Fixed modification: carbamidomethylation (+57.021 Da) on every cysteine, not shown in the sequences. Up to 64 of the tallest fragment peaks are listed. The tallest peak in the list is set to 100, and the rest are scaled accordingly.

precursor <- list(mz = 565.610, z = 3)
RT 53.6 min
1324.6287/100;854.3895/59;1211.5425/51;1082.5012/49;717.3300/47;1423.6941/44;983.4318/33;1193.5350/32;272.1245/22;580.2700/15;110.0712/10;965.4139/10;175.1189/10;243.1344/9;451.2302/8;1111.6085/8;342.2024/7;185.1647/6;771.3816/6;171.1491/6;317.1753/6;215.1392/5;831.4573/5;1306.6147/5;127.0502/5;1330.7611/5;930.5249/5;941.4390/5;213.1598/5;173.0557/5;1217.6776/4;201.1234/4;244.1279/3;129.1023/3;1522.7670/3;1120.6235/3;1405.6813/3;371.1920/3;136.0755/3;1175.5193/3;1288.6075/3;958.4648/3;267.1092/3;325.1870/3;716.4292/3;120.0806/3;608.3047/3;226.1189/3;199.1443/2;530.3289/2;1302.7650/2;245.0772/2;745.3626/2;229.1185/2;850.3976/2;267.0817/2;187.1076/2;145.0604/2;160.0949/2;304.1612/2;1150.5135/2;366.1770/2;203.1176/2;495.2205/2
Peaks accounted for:
y1 175.1189
y2 304.1612
y3 451.2302
y3^2 226.1189
y4 580.2700
y5 717.3300
y6 854.3895
y7 983.4318
y8 1082.5012
y9 1211.5425
y10 1324.6287
y11 1423.6941
y12 1522.7670
b2 173.0557
b3 272.1245
b4 371.1920
y7-18 965.4139
y9-18 1193.5350
y10-18 1306.6147
y11-18 1405.6813
a2 145.0604
a3 244.1279
int. VV-28 171.1491
int. VL-28 185.1647
int. VV 199.1443
int. EV-28 201.1234
int. VL 213.1598
int. LE-28 215.1392
int. EV 229.1185
int. LE 243.1344
int. EH 267.1092
int. VLE 342.2024
int. VEH 366.1770
int. EVEH 495.2205
Imm-H 110.0712
Imm-F 120.0806
Top hit: GDVVLEVEHHEFER
Confidence in the match: almost certain, 99%
Modifications: none
Chemical formula: C74H111N21O25
Backbone bonds with an ion: 12 of 13
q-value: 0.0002
Observed mass: 1693.808 Da
Peptide ends: one end was not made by the enzyme

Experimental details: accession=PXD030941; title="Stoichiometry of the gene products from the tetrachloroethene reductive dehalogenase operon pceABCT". Protease for the digest: trypsin. Measurements were performed with Orbitrap Exploris 480 as the instrument.